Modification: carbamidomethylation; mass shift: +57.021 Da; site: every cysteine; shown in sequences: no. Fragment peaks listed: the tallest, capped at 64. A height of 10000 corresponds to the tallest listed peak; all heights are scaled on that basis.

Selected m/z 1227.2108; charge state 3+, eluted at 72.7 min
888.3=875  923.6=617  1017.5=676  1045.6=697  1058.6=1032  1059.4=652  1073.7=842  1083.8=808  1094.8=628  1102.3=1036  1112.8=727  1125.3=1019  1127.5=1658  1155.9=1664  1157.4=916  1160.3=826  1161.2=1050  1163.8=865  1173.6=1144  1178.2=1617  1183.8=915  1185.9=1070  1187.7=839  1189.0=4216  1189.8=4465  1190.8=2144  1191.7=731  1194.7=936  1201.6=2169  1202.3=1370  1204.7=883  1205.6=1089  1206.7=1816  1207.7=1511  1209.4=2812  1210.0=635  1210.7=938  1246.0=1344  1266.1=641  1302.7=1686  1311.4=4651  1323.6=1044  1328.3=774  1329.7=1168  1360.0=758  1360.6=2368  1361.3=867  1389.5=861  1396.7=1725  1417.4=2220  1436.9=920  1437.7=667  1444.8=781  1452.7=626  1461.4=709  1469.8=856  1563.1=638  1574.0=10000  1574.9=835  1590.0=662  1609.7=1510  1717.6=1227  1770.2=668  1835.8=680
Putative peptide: unidentified

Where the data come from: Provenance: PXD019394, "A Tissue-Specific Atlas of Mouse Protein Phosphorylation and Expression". organism=Mus musculus. The sample: run type: fraction series; material: brain; extract: whole proteome, in-gel tryptic digest; fraction: 10. Proteins were cut into peptides with trypsin. Fragmentation was carried out by CID, with LTQ Orbitrap as the instrument. MS2 resolution: low (0.5 m/z tolerance).